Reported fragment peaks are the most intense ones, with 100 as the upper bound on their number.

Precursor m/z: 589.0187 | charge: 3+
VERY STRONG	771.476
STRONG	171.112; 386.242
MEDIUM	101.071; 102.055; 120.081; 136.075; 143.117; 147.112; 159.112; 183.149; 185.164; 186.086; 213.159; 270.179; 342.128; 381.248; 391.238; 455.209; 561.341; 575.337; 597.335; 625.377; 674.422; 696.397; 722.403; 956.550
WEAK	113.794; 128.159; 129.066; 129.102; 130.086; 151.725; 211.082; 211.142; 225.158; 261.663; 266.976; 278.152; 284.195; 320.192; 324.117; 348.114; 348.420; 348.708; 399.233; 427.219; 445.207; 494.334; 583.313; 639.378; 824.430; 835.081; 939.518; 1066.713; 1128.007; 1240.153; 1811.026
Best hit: VAVLGAAGGIGQPLGLLMK (prob. 99%)
Modified residues: none
Calculated monoisotopic mass: 1764.0332 Da
Explained intensity: 64%
Bonds covered: 11 of 18
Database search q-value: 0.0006
Precursor neutral mass: 1764.034 Da
Residues whose order the peaks leave open: V1-A2, L4-G8, G11-Q12, G15-L16
Assignments: immonium Q 101.071, int(GA) 129.066, y1-H2O 129.102, y1-NH3 130.086, a2 143.117, y1 147.112, b2 171.112, int(PL-CO) 183.149, int(VL-CO) 185.164, int(GQ) 186.086, int(PL) 211.142, int(VL) 213.159, b3 270.179, y2 278.152, int(AVL) 284.195, int(PLGL) 381.248, y7++ 386.242, y3 391.238, int(PLGLL) 494.334, y5 561.341, b8 639.378, y6 674.422, b9 696.397, y7 771.476, y9-NH3 939.518, y9 956.550

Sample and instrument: The specimen is from Marchantia polymorpha. Sample conditions: run type: fraction series; material: thallus with rhizoids; pooled conditions: Tak-1, Tak-2, Mpfer-1, Mpmri-1; extract: strong cation exchange fractionation; fraction: SCX fraction 5. enzyme=trypsin. The instrument was Q Exactive Plus, and the fragmentation method was HCD.